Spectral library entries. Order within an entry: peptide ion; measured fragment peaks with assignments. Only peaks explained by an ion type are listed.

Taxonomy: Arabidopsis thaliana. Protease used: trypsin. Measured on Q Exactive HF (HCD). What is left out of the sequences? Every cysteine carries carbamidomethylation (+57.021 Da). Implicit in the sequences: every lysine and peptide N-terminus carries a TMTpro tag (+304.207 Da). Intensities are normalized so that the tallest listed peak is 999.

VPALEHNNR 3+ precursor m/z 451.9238
102.06 114 imm(E)
110.07 394 imm(H)
175.12 149 y1
270.64 149 y4 2+
305.21 545 whole tag
376.29 195 a1
403.20 236 y3
404.28 999 b1
540.26 367 y4
572.37 386 b3
669.31 238 y5
782.39 123 y6
950.48 156 y8
Assignment confidence: 99%

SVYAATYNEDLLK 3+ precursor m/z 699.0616
136.08 999 imm(Y)
244.09 125 int NE
278.11 80 int YN
305.21 134 whole tag
359.12 101 int NED
392.25 126 b1
451.32 991 y1
491.31 271 b2
564.40 501 y2
654.38 469 b3
677.49 122 y3
725.41 526 b4
792.51 108 y4
796.45 408 b5
879.49 240 b6-H2O
897.50 211 b6
Assignment confidence: 90%

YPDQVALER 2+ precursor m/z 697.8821
102.06 101 imm(E)
112.09 113 imm(R-NH3)
136.08 145 imm(Y)
158.09 110 y1-NH3
175.12 980 y1
213.09 91 int PD
287.13 115 y2-NH3
304.16 100 y2
305.21 325 whole tag
341.15 328 int PDQ
440.21 159 int PDQV
440.28 429 a1
468.28 594 b1
511.25 143 int PDQVA
680.36 236 b3
715.41 999 y6
808.41 257 b4
927.49 565 y8
978.52 94 b6
Assignment confidence: 99%

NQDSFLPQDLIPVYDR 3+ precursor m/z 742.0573
120.08 979 imm(F)
136.08 103 imm(Y)
169.13 145 int PV-CO
175.12 495 y1
197.13 143 int PV
226.12 255 int PQ
305.21 135 whole tag
341.15 756 int PQD
419.26 240 b1
454.23 329 int LPQD
547.31 110 b2
632.30 127 y5-NH3
649.33 999 y5
662.34 380 b3
731.36 392 b4-H2O
749.37 609 b4
762.41 202 y6
868.45 324 a5
875.50 277 y7
878.43 125 b5-H2O
896.44 612 b5
981.53 104 a6
990.52 251 y8
1009.52 312 b6
1215.63 437 y10
Assignment confidence: 99%

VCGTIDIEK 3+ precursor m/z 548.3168
102.06 56 imm(E)
201.12 182 int ID-CO
229.12 66 int ID
305.21 420 whole tag
376.29 97 a1
404.28 371 b1
451.32 999 y1
562.35 60 y2-H2O
564.31 134 b2
580.36 401 y2
621.33 172 b3
693.45 64 y3
694.39 90 a4
704.37 205 b4-H2O
722.38 278 b4
808.47 85 y4
950.49 188 b6
Assignment confidence: 99%